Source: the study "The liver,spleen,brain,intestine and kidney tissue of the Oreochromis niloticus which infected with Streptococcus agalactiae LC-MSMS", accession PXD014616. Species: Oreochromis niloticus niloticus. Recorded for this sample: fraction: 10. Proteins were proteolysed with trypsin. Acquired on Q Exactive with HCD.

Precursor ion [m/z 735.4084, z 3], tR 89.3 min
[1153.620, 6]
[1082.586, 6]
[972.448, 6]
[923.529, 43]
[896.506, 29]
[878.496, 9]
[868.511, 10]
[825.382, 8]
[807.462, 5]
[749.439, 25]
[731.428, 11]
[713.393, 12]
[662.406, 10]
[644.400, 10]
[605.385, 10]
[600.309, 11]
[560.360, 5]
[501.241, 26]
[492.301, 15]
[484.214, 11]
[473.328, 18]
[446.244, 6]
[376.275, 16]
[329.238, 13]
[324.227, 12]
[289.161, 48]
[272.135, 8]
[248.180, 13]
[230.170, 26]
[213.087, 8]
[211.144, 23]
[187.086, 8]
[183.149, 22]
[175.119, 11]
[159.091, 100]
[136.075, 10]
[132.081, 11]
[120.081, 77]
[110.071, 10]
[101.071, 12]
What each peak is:
* 101.071 = imm. Q
* 120.081 = imm. F
* 136.075 = imm. Y
* 159.091 = imm. W
* 175.119 = y1
* 183.149 = internal-PL-CO
* 211.144 = internal-PL
* 213.087 = internal-PD
* 230.170 = cleaved tag
* 272.135 = y2-NH3
* 289.161 = y2
* 324.227 = internal-PLL
* 329.238 = b1
* 484.214 = y4-NH3
* 492.301 = b2
* 501.241 = y4
* 600.309 = y5
* 605.385 = b3
* 644.400 = b4-H2O
* 662.406 = b4
* 713.393 = y6
* 731.428 = b5-H2O
* 749.439 = b5
* 868.511 = a6
* 878.496 = b6-H2O
* 896.506 = b6
* 923.529 = y8
* 1082.586 = b7
* 1153.620 = b8
First choice: [+229.1629]-VYIGSFWAQPLLVPDNR
Confidence in the match: 99%
PTMs: a TMT 6/10/11-plex tag on the N-terminus
Calculated monoisotopic mass: 2203.1993 Da
Precursor error: +1.9 ppm
Share of listed intensity explained: 85%
Bond coverage: 14 of 16
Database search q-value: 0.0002
Species: Oreochromis niloticus
Measured neutral mass: 2203.203 Da
Residues the ladder does not order: P10-L11, P14-D15